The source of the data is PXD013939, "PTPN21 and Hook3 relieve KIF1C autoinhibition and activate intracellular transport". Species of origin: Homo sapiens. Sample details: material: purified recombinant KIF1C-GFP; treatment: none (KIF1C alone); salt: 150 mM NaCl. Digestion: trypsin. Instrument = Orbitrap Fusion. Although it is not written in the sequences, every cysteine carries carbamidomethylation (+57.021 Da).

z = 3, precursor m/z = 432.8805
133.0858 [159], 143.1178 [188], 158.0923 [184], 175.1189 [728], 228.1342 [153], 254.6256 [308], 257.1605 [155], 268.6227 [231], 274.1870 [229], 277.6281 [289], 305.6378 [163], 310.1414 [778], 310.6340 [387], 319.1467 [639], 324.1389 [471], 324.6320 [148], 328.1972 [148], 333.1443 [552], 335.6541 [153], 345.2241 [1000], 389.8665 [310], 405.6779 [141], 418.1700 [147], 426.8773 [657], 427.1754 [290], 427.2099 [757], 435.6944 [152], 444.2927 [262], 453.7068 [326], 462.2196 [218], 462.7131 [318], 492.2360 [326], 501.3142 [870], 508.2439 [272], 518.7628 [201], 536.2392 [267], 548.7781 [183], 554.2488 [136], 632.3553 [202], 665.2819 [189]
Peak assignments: y1-NH3 = 158.0923 | y1 = 175.1189 | int. GVA = 228.1342 | y2-NH3 = 257.1605 | y2 = 274.1870 | y3-NH3 = 328.1972 | y3 = 345.2241 | y11+++ = 389.8665 | parent-H2O+++ = 426.8773 | parent-NH3+++ = 427.2099 | y8++ = 435.6944 | y4 = 444.2927 | y9++ = 492.2360 | y5 = 501.3142 | y10++ = 548.7781 | y6 = 632.3553 | b6 = 665.2819
Interpretation: EALLAEMGVAVR with a calcium ion in place of two protons (+37.947 Da); the site is not settled 90%
Protein match: Kinesin-like protein KIF1C (KIF1C, O43896)
Location: 473-484
Species: Homo sapiens